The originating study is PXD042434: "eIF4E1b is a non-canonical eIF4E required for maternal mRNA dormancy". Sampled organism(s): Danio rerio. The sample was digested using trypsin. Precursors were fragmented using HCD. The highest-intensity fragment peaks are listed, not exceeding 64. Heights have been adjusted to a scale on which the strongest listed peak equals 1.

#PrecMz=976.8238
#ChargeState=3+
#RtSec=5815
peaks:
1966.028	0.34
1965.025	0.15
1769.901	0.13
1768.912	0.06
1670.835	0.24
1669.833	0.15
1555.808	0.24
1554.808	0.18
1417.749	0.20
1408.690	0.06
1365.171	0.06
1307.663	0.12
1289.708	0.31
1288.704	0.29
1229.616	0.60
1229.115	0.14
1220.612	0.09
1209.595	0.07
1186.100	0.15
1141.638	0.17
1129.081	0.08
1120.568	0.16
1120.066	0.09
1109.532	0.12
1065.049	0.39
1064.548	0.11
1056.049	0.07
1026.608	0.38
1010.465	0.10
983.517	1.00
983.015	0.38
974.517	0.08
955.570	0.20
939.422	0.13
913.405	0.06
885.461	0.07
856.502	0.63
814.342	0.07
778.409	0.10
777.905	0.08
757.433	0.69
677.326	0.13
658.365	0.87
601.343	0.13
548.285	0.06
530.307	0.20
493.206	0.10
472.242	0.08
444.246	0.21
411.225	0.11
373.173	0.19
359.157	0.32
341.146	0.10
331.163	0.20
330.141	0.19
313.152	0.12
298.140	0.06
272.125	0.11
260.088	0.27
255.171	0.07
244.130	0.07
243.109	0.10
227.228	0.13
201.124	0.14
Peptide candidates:
1) ISDGVSNQYPVVDHEFDAVVVGAGGAGLR | almost certain, 99%
Modified residues: none | Error: +2.8 ppm | Share of listed intensity explained: 70% | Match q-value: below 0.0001 | Protein: Succinate dehydrogenase [ubiquinone] flavoprotein subunit, mitochondrial (sdha, Q7ZVF3) | Species: Danio rerio | Observed mass: 2927.450 Da | Residues whose order the peaks leave open: I1-S2, D3-G4, S6-Q8, P10-V11, G24-R29
Labelled peaks:
y6	530.307
y7	601.343
y8	658.365
y9	757.433
y10	856.502
y11	955.570
y12	1026.608
y13	1141.638
y14	1288.704
y15	1417.749
y16	1554.808
y16²⁺	777.905
y17	1669.833
y18	1768.912
y20	1965.025
y20²⁺	983.015
y21²⁺	1064.548
y24²⁺	1229.115
b2	201.124
b4	373.173
b5	472.242
y22-NH3²⁺	1120.066
y24-NH3²⁺	1220.612
b3-H2O	298.140
a5	444.246
internal NQ	243.109
internal GVS	244.130
internal SDG	260.088
internal DGV	272.125
internal SNQ	330.141
internal SDGV	359.157
internal PVVD	411.225
internal SNQY	493.206
internal PVVDH	548.285
internal PVVDHE	677.326
y16²⁺ isotope	778.409
y22-NH3²⁺ isotope	1120.568
y14 isotope	1289.708
y16 isotope	1555.808
y17 isotope	1670.835
y18 isotope	1769.901
y20 isotope	1966.028